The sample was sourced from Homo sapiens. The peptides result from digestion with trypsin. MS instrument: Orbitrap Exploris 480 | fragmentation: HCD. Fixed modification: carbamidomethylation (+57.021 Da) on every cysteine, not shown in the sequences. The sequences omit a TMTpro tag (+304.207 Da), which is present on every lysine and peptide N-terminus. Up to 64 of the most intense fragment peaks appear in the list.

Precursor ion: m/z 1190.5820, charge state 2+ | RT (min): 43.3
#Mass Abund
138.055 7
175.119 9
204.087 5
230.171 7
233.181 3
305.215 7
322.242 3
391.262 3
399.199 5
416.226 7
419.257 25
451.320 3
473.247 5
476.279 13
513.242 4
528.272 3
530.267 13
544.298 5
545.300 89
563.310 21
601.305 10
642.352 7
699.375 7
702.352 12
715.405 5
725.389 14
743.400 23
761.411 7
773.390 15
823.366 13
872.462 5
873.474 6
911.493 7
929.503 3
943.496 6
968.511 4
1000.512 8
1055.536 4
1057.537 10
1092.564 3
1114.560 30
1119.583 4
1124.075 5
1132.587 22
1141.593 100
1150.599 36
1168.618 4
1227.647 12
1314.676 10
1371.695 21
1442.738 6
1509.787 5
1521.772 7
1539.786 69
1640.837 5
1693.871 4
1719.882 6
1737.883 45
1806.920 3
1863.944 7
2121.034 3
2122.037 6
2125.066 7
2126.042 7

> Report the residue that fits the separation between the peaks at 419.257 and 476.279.
The residue mass of glycine (G) is 57.021, which matches the gap of 57.022.

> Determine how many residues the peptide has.
24 residues in total.

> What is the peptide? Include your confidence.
{"NGS[Phospho]PTPAGSLGGGAVATAGGPGSR": "98%"}

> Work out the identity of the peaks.
175.119: y1
305.215: cleaved tag
391.262: a1
399.199: y4-NH3
416.226: y4
419.257: b1
473.247: y5
476.279: b2
513.242: y6-NH3
530.267: y6
545.300: b3-H3PO4
601.305: y7
642.352: b4-H3PO4
702.352: y8
743.400: b5-H3PO4
773.390: y9
823.366: b5-H2O
872.462: y10
911.493: b7-H3PO4
943.496: y11
968.511: b8-H3PO4
1000.512: y12
1055.536: b9-H3PO4
1057.537: y13
1114.560: y14
1141.593: precursor-H3PO4 2+
1168.618: b10-H3PO4
1227.647: y15
1314.676: y16
1371.695: y17
1442.738: y18
1509.787: b15-H3PO4
1521.772: y19-H2O
1539.786: y19
1640.837: y20
1719.882: y21-H2O
1737.883: y21
1806.920: y22-H3PO4
1863.944: y23-H3PO4